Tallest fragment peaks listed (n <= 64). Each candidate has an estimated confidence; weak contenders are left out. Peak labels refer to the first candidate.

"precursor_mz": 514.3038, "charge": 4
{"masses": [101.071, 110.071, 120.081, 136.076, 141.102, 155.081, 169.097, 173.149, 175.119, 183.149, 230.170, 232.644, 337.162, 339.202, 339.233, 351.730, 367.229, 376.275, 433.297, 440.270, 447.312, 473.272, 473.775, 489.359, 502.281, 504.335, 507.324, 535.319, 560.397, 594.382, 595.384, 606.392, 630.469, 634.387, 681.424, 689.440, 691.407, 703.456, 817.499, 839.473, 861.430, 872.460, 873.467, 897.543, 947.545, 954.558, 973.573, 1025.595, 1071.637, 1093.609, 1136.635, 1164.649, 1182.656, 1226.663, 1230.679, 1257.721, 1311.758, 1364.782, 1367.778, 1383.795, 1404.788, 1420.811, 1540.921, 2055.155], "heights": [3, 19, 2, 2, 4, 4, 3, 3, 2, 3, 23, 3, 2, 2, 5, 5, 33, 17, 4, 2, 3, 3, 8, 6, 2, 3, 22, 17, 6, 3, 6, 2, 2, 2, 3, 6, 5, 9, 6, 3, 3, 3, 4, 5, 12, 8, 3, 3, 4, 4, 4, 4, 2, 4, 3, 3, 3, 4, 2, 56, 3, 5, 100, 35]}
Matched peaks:
* 101.071 = imm(Q)
* 110.071 = imm(H)
* 230.170 = whole tag
* 232.644 = b2++
* 337.162 = internal-QAH
* 339.202 = internal-PIQ
* 339.233 = a1+
* 367.229 = b1+
* 376.275 = y1+
* 489.359 = y2+
* 507.324 = a3+
* 535.319 = b3+
* 560.397 = y3+
* 606.392 = a4+
* 634.387 = b4+
* 689.440 = y4+
* 691.407 = b5+
* 817.499 = y5+
* 954.558 = y6+
* 1025.595 = y7+
* 1136.635 = y8-NH3+
* 1420.811 = y11+
Candidates: {"(tmt)-HPAVGPIQAHQEALK(tmt)": 0.99}
Modifications: a TMT 6/10/11-plex tag on the N-terminus and a TMT 6/10/11-plex tag on K15
Calculated monoisotopic mass: 2053.1838 Da
Matched intensity: 37%
Stretches of unproven order: P6-Q8

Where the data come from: The origin of the sample is Homo sapiens. Sample details: material: esophageal biopsy; multiplexed: Barrett's esophagus, paired adjacent normal and non-Barrett's control biopsies. enzyme=trypsin. Spectra were acquired on Q Exactive HF-X. Fragment m/z values are singly charged equivalents where a charge could be assigned, and as recorded otherwise.